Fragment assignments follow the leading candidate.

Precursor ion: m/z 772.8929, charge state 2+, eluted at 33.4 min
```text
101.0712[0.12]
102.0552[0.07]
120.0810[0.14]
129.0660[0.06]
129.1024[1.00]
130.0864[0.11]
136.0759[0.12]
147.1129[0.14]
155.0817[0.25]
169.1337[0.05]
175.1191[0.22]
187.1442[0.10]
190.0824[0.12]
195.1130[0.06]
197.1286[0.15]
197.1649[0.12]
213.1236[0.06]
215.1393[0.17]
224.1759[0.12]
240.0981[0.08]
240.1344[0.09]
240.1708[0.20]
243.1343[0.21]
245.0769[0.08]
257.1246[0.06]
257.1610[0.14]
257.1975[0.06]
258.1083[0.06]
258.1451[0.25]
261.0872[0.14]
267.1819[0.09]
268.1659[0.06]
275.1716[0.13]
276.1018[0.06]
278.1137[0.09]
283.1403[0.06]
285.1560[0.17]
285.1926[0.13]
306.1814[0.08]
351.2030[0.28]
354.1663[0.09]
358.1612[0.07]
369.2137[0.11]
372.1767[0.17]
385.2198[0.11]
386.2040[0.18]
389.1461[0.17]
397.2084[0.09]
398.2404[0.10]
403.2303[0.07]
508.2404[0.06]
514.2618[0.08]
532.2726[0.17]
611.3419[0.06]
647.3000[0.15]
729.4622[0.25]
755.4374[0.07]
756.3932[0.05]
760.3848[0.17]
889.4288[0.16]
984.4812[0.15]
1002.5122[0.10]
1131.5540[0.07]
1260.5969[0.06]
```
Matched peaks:
m/z 147.11: y1
m/z 275.17: y2
m/z 403.23: y3
m/z 532.27: y4
m/z 647.30: y5
m/z 760.38: y6
m/z 889.43: y7
m/z 1002.51: y8
m/z 1131.55: y9
m/z 1260.60: y10
m/z 285.19: b2
m/z 129.10: y1-H2O
m/z 130.09: y1-NH3
m/z 257.16: y2-H2O
m/z 258.15: y2-NH3
m/z 385.22: y3-H2O
m/z 386.20: y3-NH3
m/z 514.26: y4-H2O
m/z 267.18: b2-H2O
m/z 268.17: b2-NH3
m/z 397.21: b3-NH3
m/z 257.20: a2
m/z 354.17: int. LEE-H2O
m/z 358.16: int. ELD
m/z 372.18: int. LEE
m/z 101.07: immonium Q
m/z 102.06: immonium E
Likeliest peptide: [Carbamyl]-KLEELELDEQQK, high
Modified residues: carbamylation on the N-terminus
Elemental formula: C65H109N17O26
Monoisotopic mass: 1543.7730 Da
Precursor mass error: -1.1 ppm
Matched intensity: 48%

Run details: The sample material stems from Homo sapiens. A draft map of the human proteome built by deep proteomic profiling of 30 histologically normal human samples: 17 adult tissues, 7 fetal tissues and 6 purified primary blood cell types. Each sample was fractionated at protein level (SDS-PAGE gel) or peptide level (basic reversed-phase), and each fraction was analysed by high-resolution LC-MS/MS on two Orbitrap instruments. Sample conditions: clinical group: histologically normal; time: adult; material: monocytes; extract: basic reversed-phase peptide fractionation; method: basic reversed-phase fractionation, LTQ Orbitrap Velos; fraction: 11. The proteins were cleaved with trypsin. Fragmentation | HCD.